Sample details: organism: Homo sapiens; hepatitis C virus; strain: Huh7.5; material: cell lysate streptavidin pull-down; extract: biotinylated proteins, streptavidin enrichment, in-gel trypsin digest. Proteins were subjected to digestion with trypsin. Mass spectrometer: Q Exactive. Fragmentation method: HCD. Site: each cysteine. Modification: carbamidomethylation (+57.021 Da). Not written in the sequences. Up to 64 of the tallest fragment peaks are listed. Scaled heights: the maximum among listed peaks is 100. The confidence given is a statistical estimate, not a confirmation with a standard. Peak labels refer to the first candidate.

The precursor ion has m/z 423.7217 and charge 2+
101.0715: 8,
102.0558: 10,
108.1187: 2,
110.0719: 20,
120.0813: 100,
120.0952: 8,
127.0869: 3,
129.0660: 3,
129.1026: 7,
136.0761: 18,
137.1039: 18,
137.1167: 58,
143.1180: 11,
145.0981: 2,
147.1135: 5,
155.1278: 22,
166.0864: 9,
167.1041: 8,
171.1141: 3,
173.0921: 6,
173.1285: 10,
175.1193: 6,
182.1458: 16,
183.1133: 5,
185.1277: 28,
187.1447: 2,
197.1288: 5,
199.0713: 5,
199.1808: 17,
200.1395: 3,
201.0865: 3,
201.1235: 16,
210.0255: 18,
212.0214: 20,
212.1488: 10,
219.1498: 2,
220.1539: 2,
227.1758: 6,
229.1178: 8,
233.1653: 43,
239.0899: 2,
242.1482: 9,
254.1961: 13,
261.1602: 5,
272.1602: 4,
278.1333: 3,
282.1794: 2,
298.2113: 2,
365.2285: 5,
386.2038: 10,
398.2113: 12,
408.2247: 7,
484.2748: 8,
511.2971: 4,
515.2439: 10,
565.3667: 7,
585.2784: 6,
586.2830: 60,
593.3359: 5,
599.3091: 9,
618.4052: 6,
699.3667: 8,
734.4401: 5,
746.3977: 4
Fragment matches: [(185.1277, "y1"), (272.1602, "y2"), (386.2038, "y3"), (515.2439, "y4"), (586.2830, "y5"), (699.3667, "y6"), (261.1602, "b2"), (233.1653, "a2"), (102.0558, "Imm-E"), (120.0813, "Imm-F")]
First choice: FIAENSR[Label:13C(6)15N(4)]
Estimated confidence: near certain, 99%
PTMs: a heavy SILAC label on R7; Elemental formula: C30[13C]6H57N7[15N]4O12; Theoretical neutral mass: 845.4271 Da; Share of listed intensity explained: 37%; Bond coverage: 6 of 6; Source protein: Queuosine 5'-phosphate N-glycosylase/hydrolase (QNG1, Q5T6V5)